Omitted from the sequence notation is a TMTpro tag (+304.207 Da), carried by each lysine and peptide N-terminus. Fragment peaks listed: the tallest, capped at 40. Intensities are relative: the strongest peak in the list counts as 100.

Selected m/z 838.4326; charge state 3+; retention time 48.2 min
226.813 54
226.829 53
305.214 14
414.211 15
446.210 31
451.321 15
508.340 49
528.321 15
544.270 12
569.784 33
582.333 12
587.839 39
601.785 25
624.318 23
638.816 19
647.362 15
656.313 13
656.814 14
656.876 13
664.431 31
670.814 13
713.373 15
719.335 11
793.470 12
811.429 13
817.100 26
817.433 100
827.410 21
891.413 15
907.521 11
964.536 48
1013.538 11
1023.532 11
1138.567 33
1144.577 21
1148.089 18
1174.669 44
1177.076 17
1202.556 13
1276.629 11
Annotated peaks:
y(1)	451.321
y(2)	508.340
y(4)	664.431
y(5)	793.470
y(7)	907.521
y(8)	964.536
y(10)	1174.669
y(10)++	587.839
b(5)	891.413
b(5)++	446.210
b(7)++	544.270
b(8)	1202.556
b(8)++	601.785
y(11)-H2O++	647.362
b(3)-CH4SO	582.333
b(4)-CH4SO	713.373
b(5)-CH4SO	827.410
b(7)-CH4SO	1023.532
b(8)-CH4SO	1138.567
precursor-CH4SO+++	817.100
cleaved tag	305.214
Ranking:
* GM[+15.9949]HMNPVDHPLGGGEGVGK | 0.55
* GMHM[+15.9949]NPVDHPLGGGEGVGK | 0.45
Species: Bdellovibrio bacteriovorus

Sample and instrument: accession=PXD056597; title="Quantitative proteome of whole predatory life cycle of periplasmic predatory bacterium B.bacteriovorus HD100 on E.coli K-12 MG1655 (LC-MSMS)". Derived from Bdellovibrio bacteriovorus HD100. The sample: strain: HD100 and K-12 MG1655; material: cell pellet; genotype: wild type; medium: Ca/HEPES buffer. Digestion was done with trypsin. The mass spectrometer used for acquisition was Orbitrap Fusion Lumos.